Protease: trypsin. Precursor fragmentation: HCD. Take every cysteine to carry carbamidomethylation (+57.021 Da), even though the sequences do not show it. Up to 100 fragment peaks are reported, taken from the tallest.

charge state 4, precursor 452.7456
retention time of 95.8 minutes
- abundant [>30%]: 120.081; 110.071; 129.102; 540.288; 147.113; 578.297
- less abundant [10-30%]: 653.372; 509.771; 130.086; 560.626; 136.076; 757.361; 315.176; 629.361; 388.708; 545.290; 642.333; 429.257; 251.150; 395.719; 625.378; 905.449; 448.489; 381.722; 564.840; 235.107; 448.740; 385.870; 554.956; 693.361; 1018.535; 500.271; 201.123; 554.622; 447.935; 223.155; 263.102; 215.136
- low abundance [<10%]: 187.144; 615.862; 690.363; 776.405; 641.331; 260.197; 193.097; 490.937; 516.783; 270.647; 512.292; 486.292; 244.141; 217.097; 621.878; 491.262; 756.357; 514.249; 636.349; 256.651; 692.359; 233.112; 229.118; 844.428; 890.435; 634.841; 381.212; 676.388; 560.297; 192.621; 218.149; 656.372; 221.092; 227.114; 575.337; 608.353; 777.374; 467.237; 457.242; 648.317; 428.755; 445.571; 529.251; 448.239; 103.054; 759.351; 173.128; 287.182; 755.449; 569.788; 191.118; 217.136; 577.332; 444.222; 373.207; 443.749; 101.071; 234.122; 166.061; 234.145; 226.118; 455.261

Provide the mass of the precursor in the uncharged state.
In daltons, 1806.953, from (m/z − 1.00728) × 4.

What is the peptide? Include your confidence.
SRAPQLHLEYRFYK
How sure: 99%

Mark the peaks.
imm(Q) 101.07
imm(H) 110.07
imm(F) 120.08
y1-H2O 129.10
y1-NH3 130.09
imm(Y) 136.08
y1 147.11
int LH-CO 223.16
int PQ 226.12
b2-NH3 227.11
b2 244.14
int LH 251.15
b5²⁺ 270.65
a3 287.18
b3 315.18
y8³⁺ 385.87
y5²⁺ 388.71
b7²⁺ 395.72
b8-NH3²⁺ 443.75
y6-H2O²⁺ 444.22
p-H2O⁴⁺ 448.24
p-NH3⁴⁺ 448.49
p-NH3⁴⁺ M+1 448.74
y3 457.24
int YRF 467.24
b12³⁺ 500.27
y7²⁺ 509.77
a5 512.29
b9²⁺ 516.78
b5 540.29
b13³⁺ 554.62
b13³⁺ M+1 554.96
y8-NH3²⁺ 569.79
y8²⁺ 578.30
a6 625.38
y9²⁺ 634.84
b6-NH3 636.35
b6 653.37
y10-NH3²⁺ 690.36
y5 776.41
y6 905.45
y7 1018.54

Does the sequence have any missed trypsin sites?
2, namely after R2 and R11.

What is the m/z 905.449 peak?
For m/z 905.449, the assignment is y6: the last 6 residues (EYRFYK), charge 1+.

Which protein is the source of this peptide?
Casein kinase I isoform gamma-1 (CSNK1G1, Q9HCP0), residues 79 to 92; it is shared, with other genes numbering 2.